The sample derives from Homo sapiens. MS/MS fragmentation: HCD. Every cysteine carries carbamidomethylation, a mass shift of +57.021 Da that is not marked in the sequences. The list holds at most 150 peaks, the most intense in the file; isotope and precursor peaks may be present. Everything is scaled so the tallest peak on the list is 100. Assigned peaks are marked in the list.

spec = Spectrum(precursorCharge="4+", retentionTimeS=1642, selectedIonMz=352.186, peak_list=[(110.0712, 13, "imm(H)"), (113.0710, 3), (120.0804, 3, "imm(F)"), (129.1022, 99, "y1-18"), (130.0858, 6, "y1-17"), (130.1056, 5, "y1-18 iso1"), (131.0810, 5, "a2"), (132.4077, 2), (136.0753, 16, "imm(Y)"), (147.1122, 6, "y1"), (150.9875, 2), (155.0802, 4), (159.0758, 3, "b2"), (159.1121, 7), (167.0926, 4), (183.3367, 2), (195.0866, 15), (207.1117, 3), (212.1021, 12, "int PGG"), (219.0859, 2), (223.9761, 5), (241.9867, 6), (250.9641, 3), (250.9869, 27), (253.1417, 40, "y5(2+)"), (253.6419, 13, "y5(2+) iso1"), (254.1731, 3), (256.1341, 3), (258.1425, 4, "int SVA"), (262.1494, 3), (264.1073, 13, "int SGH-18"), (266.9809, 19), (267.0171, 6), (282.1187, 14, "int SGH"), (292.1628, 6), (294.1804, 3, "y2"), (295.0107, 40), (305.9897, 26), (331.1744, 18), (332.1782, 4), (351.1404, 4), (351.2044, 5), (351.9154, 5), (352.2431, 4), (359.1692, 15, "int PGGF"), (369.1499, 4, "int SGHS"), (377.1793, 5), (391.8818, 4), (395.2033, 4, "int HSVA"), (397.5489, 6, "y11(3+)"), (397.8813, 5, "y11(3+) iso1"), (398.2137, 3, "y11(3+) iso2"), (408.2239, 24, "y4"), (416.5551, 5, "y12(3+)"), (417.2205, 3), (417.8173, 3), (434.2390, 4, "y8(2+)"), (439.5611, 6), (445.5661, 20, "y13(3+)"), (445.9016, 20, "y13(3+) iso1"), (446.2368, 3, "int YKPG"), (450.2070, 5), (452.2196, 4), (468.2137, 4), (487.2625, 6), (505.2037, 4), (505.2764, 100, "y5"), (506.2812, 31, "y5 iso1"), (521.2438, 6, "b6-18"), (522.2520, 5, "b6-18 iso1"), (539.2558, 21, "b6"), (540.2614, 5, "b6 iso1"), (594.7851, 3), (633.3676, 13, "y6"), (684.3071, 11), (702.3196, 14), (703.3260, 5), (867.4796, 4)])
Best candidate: ASGHSVAYKPGGFK [0.99]
Elemental formula: C64H96N18O18
Calculated mass: 1404.7150 Da
Matched intensity: 64%
Bond coverage: 9 of 13
Organism: Homo sapiens
Measured neutral mass: 1404.715 Da
Order not fixed by the main ion series: H4-V6, A7-Y8